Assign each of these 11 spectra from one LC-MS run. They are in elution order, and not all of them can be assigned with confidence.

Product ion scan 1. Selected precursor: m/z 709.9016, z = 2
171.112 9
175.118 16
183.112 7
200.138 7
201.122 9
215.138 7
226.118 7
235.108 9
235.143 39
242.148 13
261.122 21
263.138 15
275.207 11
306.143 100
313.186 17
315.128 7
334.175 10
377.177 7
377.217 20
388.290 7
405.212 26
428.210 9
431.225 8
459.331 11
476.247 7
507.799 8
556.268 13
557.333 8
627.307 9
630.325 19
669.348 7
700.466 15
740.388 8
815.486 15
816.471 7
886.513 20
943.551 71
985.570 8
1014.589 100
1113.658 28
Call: unassigned
Neutral mass: 1417.789 Da

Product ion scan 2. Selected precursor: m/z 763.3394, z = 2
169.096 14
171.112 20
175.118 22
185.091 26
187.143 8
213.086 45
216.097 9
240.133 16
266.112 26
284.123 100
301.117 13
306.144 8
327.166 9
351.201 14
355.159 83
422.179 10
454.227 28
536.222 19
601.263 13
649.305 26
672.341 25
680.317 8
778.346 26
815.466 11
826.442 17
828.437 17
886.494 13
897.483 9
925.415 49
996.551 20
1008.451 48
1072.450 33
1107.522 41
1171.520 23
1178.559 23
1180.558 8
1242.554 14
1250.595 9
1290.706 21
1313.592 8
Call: DPAAVM[Dioxidation]FEINAC[Carbamidomethyl]R 40%; something else 60%
Neutral mass: 1524.664 Da
Interpreted peaks: {"169.096": "int. PA", "171.112": "int. AV", "175.118": "y1", "185.091": "a2", "213.086": "b2", "240.133": "int. PAA", "266.112": "b3-H2O", "284.123": "b3", "327.166": "a4", "355.159": "b4", "454.227": "b5", "1072.450": "y8", "1171.520": "y9", "1242.554": "y10", "1313.592": "y11"}

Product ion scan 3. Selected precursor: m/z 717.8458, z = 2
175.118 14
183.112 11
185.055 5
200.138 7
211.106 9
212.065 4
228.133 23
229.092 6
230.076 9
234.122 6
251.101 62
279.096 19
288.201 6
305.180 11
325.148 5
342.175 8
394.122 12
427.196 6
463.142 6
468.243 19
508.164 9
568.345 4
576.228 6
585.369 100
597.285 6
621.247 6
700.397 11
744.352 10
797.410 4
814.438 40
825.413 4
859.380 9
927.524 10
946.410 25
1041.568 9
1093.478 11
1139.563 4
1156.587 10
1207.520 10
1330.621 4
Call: unassigned
Neutral mass: 1433.677 Da

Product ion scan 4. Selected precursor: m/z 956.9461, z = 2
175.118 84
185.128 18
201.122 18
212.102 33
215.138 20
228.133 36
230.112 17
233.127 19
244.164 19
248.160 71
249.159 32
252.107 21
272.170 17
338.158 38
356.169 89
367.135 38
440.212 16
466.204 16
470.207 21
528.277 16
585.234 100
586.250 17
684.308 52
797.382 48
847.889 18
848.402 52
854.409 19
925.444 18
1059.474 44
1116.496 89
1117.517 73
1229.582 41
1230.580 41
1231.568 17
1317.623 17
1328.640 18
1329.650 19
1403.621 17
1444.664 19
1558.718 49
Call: AFHNDVLGP[Oxidation]YC[Carbamidomethyl]EFVTK 70%; something else 30%
Neutral mass: 1911.878 Da
Interpreted peaks: {"201.122": "int. VT", "248.160": "y2", "252.107": "int. HN", "338.158": "b3-H2O", "356.169": "b3", "367.135": "int. HND", "466.204": "int. HNDV", "470.207": "b4", "585.234": "b5", "684.308": "b6", "797.382": "b7", "847.889": "y14^2", "854.409": "b8", "1059.474": "y8", "1116.496": "y9", "1229.582": "y10", "1230.580": "y10 M+1", "1328.640": "y11", "1329.650": "y11 M+1"}

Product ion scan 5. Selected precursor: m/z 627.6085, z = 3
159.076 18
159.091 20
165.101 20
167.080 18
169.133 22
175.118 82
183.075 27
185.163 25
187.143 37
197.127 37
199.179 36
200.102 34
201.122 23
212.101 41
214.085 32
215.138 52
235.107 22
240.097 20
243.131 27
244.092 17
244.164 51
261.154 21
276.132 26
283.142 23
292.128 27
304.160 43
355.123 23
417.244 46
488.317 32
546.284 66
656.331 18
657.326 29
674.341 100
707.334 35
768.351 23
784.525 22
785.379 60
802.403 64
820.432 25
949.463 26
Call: YQW[Dioxidation]DSGYFQQEIER 80%; something else 20%
Neutral mass: 1879.804 Da
Interpreted peaks: {"159.091": "W immonium", "175.118": "y1", "215.138": "int. EI-CO", "243.131": "int. EI", "276.132": "int. FQ", "292.128": "b2", "304.160": "y2", "417.244": "y3", "546.284": "y4", "656.331": "y5-H2O", "674.341": "y5", "785.379": "y6-NH3", "802.403": "y6", "949.463": "y7"}

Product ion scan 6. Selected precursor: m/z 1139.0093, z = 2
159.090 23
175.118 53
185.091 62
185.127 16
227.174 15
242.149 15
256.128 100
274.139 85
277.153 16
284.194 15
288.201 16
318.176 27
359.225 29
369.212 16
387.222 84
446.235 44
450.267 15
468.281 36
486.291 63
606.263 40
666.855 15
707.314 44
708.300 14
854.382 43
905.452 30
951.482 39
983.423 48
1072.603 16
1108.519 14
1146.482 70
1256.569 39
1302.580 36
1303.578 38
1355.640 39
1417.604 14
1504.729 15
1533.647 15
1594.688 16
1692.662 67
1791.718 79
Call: no confident match
Neutral mass: 2276.004 Da

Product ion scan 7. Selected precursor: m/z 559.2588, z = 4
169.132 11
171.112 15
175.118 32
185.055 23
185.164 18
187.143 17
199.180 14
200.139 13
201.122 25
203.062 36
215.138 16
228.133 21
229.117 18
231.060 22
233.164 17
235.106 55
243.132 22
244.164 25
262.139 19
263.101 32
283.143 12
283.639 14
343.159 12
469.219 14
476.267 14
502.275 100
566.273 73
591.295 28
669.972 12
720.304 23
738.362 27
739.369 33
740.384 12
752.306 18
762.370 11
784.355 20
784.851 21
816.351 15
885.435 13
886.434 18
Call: GGLDFLKDDENINSQPFM[Oxidation]R, carrying a sodium ion in place of a proton (+21.982 Da) at an undetermined site 40%; something else 60%
Neutral mass: 2233.006 Da
Interpreted peaks: {"175.118": "y1", "200.139": "a3", "228.133": "b3", "283.639": "y4^2", "343.159": "b4", "469.219": "y3", "502.275": "y4-CH4SO", "566.273": "y4", "720.304": "y12-CH4SO^2", "752.306": "y12^2", "784.355": "y13-CH4SO^2", "784.851": "y13-CH4SO^2 M+1", "816.351": "y13^2"}

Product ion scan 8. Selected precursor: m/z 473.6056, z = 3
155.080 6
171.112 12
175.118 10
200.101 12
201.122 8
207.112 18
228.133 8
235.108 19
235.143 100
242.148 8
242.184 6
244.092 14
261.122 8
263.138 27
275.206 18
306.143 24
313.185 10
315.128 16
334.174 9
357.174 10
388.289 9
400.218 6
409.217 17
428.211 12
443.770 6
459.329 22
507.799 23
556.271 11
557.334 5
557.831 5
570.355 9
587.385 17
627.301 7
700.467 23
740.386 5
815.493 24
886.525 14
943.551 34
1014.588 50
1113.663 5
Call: no peptide assigned
Neutral mass: 1417.795 Da

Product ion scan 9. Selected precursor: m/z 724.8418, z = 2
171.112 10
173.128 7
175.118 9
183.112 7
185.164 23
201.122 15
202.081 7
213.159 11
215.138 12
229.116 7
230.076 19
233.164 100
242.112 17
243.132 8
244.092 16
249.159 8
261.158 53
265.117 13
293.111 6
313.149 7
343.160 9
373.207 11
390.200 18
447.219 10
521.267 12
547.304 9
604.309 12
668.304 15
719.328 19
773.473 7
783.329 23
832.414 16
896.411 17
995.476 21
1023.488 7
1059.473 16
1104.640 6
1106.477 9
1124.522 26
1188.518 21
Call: FLEYLDM[Oxidation]GW[Dioxidation]VK 85%; something else 15%
Modifications: oxidation on M7 and dioxidation on W9; Calculated monoisotopic mass: 1447.6694 Da; Bonds covered: 6 of 10; Neutral mass: 1447.669 Da; Stretches of unproven order: F1-L2, G8-K11
Interpreted peaks: {"201.122": "int. LD-CO", "215.138": "int. LE-CO", "229.116": "int. LD", "233.164": "a2", "243.132": "int. LE", "261.158": "b2", "265.117": "int. EY-CO", "293.111": "int. EY", "390.200": "b3", "447.219": "y3-NH3", "521.267": "y4", "604.309": "y5-CH4SO", "668.304": "y5", "719.328": "y6-CH4SO", "783.329": "y6", "832.414": "y7-CH4SO", "896.411": "y7", "995.476": "y8-CH4SO", "1059.473": "y8", "1124.522": "y9-CH4SO", "1188.518": "y9"}

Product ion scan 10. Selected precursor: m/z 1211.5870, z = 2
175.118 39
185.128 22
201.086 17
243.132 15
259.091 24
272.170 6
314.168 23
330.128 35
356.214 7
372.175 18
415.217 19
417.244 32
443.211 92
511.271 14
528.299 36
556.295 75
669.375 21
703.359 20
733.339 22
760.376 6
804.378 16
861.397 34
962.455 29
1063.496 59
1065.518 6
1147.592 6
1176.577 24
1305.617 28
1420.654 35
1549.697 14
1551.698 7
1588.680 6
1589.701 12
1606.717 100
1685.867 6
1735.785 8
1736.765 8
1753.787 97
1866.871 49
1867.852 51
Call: none found
Neutral mass: 2421.159 Da

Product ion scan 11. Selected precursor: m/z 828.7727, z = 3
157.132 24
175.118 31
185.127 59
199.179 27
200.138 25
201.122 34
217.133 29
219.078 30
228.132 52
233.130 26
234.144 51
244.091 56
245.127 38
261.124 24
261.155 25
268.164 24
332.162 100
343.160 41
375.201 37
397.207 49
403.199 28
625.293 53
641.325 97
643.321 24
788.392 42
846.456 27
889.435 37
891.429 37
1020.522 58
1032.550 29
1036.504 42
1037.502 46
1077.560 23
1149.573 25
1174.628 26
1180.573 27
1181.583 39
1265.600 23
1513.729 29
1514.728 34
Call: IAM[Oxidation]LAATGLIVQDLFTFPFYSK with a sodium ion in place of a proton (+21.982 Da) (unlocalised) 40%; something else 60%
Neutral mass: 2483.296 Da
Interpreted peaks: {"157.132": "a2", "185.127": "b2", "234.144": "y2", "268.164": "b3-CH4SO", "332.162": "b3", "397.207": "y3", "403.199": "int. AM[Oxidation]LA", "641.325": "y5", "788.392": "y6", "889.435": "y7", "1020.522": "y18^2", "1036.504": "y8", "1037.502": "y8 M+1", "1149.573": "y9", "1513.729": "y12", "1514.728": "y12 M+1"}

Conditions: The peptides result from digestion with trypsin. The mass spectrometer was Q Exactive.